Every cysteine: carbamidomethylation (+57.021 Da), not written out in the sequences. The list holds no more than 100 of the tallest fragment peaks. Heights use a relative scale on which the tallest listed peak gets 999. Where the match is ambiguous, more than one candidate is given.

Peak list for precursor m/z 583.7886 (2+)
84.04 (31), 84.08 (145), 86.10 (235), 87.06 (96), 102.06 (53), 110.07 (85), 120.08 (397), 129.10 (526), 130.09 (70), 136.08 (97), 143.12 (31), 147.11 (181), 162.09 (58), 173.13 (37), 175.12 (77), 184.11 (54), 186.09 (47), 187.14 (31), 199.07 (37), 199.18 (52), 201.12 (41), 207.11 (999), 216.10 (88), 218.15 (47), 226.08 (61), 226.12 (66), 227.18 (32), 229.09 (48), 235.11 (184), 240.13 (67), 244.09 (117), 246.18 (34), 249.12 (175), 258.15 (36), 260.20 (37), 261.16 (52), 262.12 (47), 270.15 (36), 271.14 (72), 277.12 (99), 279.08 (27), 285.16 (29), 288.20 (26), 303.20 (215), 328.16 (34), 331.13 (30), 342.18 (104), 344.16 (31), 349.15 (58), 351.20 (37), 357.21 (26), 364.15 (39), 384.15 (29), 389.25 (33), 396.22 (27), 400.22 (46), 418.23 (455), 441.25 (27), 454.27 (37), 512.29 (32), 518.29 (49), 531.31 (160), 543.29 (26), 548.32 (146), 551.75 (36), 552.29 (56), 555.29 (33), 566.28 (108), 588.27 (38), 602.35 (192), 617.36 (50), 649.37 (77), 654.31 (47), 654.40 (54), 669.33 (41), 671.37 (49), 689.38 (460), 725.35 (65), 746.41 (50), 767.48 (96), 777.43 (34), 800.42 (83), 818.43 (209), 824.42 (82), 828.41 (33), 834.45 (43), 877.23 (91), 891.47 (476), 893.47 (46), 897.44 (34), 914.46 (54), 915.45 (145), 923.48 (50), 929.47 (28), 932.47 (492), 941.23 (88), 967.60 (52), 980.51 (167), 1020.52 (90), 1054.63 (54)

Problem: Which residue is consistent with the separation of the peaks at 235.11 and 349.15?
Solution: The gap comes to 114.04. The residue that fits is asparagine (N), residue mass 114.04.

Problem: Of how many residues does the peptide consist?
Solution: The peptide is 11 residues long.

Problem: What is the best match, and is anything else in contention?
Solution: SFNESALN(deam)GVK
Estimated confidence: very strong

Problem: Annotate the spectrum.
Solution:
147.11  y(1)
246.18  y(2)
303.20  y(3)
418.23  y(4)
531.31  y(5)
602.35  y(6)
689.38  y(7)
818.43  y(8)
932.47  y(9)
235.11  b(2)
349.15  b(3)
129.10  y(1)-H2O
130.09  y(1)-NH3
400.22  y(4)-H2O
671.37  y(7)-H2O
800.42  y(8)-H2O
914.46  y(9)-H2O
915.45  y(9)-NH3
207.11  a(2)
216.10  internal NE-CO
226.08  internal NE-H2O
244.09  internal NE
262.12  internal FN
331.13  internal NES
84.04  E-H2O immonium
84.08  K-NH3 immonium
86.10  L/I immonium
87.06  N immonium
102.06  E immonium
120.08  F immonium

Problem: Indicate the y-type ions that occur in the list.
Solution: y1, y2, y3, y4, y5, y6, y7, y8 and y9.

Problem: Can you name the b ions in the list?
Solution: b2 and b3.

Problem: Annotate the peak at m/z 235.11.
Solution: What appears at m/z 235.11 is b(2), namely the first 2 residues (SF), charge 1+.

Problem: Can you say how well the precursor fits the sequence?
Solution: The theoretical m/z is 583.7880, which gives an error of +1.0 ppm.